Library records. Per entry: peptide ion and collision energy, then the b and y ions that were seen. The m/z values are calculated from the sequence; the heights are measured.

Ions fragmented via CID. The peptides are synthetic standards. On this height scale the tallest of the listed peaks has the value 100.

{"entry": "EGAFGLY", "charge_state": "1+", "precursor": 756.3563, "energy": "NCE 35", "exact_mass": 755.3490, "ions": [[575.282, 100, "b6"], [499.255, 25, "y4"], [462.198, 10, "b5"], [405.177, 8, "b4"], [352.187, 5, "y3"], [570.292, 4, "y5"], [295.165, 3, "y2"], [258.108, 2, "b3"]]}

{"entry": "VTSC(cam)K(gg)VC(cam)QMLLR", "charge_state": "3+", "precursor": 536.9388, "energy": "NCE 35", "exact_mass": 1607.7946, "ions": [[704.846, 100, "y10++"], [755.370, 24, "y11++"], [690.324, 18, "b5"], [660.386, 16, "y5"], [661.331, 14, "y9++"], [401.287, 13, "y3"], [410.712, 12, "y6++"], [460.246, 12, "y7++"], [475.215, 12, "b7++"], [820.417, 10, "y6"], [201.123, 9, "b2"], [288.203, 7, "y2"], [532.328, 7, "y4"], [581.315, 7, "y8++"], [448.186, 6, "b4"], [789.392, 6, "b6"], [604.765, 5, "b9++"], [175.119, 4, "y1"], [395.200, 4, "b6++"], [717.849, 4, "b11++"], [330.697, 2, "y5++"], [345.666, 2, "b5++"], [919.485, 2, "y7"]]}

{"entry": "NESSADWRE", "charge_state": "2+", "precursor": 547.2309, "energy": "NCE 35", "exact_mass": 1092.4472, "ions": [[850.369, 100, "y7"], [244.093, 46, "b2"], [763.337, 34, "y6"], [490.241, 33, "y3"], [605.268, 29, "y4"], [676.305, 25, "y5"], [473.704, 22, "b8++"], [604.221, 15, "b6"], [331.125, 13, "b3"], [304.162, 12, "y2"], [489.194, 6, "b5"], [946.401, 6, "b8"], [418.157, 4, "b4"], [790.300, 3, "b7"], [303.138, 2, "y4++"], [382.172, 2, "y6++"], [425.688, 2, "y7++"]]}